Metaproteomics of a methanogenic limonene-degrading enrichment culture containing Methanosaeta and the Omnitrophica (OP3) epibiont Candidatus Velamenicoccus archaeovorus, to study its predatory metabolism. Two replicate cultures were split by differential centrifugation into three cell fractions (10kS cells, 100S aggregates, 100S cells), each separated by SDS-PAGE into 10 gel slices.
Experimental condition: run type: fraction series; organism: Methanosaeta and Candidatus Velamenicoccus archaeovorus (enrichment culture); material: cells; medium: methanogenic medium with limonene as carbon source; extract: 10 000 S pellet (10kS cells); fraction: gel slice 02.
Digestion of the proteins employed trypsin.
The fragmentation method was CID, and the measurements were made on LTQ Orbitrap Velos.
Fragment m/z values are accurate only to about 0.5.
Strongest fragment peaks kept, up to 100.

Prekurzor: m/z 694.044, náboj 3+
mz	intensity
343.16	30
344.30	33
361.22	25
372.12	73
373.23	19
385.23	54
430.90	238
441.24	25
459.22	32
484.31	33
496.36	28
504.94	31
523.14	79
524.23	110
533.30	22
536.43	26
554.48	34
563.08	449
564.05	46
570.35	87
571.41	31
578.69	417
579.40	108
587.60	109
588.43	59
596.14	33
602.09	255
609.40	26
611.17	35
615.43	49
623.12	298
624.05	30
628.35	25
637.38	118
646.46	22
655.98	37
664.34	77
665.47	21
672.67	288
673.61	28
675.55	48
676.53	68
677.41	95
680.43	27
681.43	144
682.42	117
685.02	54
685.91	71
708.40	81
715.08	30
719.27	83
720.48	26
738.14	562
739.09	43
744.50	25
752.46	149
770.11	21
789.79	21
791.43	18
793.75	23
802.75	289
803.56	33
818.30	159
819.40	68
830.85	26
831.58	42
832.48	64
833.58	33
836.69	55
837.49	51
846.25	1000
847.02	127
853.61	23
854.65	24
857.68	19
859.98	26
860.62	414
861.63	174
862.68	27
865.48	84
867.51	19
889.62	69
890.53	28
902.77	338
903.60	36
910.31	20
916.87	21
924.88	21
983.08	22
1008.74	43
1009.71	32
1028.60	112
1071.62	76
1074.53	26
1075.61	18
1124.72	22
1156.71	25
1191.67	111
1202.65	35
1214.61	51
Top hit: EFISEMVAQGKPVLFVGTK, very strong
Monoisotopic mass: 2079.1074 Da
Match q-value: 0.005
Ion assignments:
ion	m/z
y_6	664.34
y_8	860.62
y_8^2	430.90
y_11^2	587.60
y_12^2	623.12
y_13^2	672.67
y_14^2	738.14
y_15^2	802.75
y_16^2	846.25
y_17^2	902.77
y_10-NH3	1028.60
b_6-H2O	719.27
b_7-H2O	818.30
b_11-H2O^2 or y_17^3	602.09
y_6 isotope	665.47
b_7-H2O isotope	819.40
y_8 isotope	861.63